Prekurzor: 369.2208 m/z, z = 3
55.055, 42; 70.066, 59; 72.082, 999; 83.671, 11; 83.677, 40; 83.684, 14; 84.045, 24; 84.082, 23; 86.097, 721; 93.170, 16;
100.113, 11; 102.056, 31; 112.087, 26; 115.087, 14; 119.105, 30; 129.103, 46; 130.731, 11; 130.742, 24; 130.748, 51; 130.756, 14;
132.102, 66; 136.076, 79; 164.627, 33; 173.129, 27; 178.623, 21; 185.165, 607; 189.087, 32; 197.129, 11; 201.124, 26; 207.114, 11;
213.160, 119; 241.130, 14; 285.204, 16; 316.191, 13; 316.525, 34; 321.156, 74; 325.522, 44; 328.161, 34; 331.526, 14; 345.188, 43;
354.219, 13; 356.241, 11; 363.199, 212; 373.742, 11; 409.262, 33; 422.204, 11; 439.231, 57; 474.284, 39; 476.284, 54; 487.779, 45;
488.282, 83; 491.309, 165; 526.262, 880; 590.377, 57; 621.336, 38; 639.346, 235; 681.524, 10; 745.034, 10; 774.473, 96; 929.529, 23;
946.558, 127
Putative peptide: RKAYVRAEL (confidence 95%)
Chemical formula: C49H84N16O13
Mass error: +0.2 ppm
Bond coverage: 5 of 8
From protein: Zinc finger CCCH domain-containing protein 7A (ZC3H7A, Q8IWR0)
Protein positions: 175-183
Measured neutral mass: 1104.641 Da
Order not fixed by the main ion series: R1-K2, Y4-V5, A7-E8
Interpreted peaks: y1 = 132.102, y4 = 488.282, b2 = 285.204, b3 = 356.241, b3++ = 178.623, b6 = 774.473, b8++ = 487.779, immonium V = 72.082, immonium E-H2O = 84.045, immonium K-NH3 = 84.082, immonium L/I = 86.097, immonium E = 102.056, immonium R-NH3 = 112.087, immonium Y = 136.076

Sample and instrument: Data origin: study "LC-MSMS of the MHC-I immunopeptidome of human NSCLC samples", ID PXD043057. Source species: Homo sapiens. Protease digestion: not performed. Acquisition instrument: orbitrap.